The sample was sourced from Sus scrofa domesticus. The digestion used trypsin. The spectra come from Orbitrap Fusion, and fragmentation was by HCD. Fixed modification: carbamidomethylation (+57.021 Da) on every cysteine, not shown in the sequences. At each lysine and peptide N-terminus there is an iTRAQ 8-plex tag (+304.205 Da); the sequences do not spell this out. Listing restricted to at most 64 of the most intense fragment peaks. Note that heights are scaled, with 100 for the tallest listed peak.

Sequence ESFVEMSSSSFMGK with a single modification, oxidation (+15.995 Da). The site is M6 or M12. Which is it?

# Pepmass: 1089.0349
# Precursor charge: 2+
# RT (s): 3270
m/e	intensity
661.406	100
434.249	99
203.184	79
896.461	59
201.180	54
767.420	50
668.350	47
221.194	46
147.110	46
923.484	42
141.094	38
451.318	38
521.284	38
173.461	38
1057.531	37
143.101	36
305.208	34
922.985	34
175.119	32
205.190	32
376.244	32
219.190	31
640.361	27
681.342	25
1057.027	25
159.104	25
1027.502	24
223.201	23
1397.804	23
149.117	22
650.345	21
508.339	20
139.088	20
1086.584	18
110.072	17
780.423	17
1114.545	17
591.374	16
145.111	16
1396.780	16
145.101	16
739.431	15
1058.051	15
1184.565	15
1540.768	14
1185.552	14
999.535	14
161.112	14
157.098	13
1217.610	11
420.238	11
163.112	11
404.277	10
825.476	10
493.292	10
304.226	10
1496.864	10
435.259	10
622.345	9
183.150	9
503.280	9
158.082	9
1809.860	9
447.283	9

M12 bears the modification, and the peptide is ESFVEMSSSSFM(+15.99)GK. Evidence: b6 at 1027.502 and b7 at 1114.545. Fits M12. Does not fit M6.

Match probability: 0.95
Interpreted peaks: {"434.249": "b1", "451.318": "y1", "493.292": "a2", "503.280": "b2-H2O", "508.339": "y2", "521.284": "b2", "591.374": "y3-CH4SO", "640.361": "a3", "650.345": "b3-H2O", "668.350": "b3", "767.420": "b4", "825.476": "y5-CH4SO", "896.461": "b5", "999.535": "y7-CH4SO", "1027.502": "b6", "1114.545": "b7", "1217.610": "y9-CH4SO"}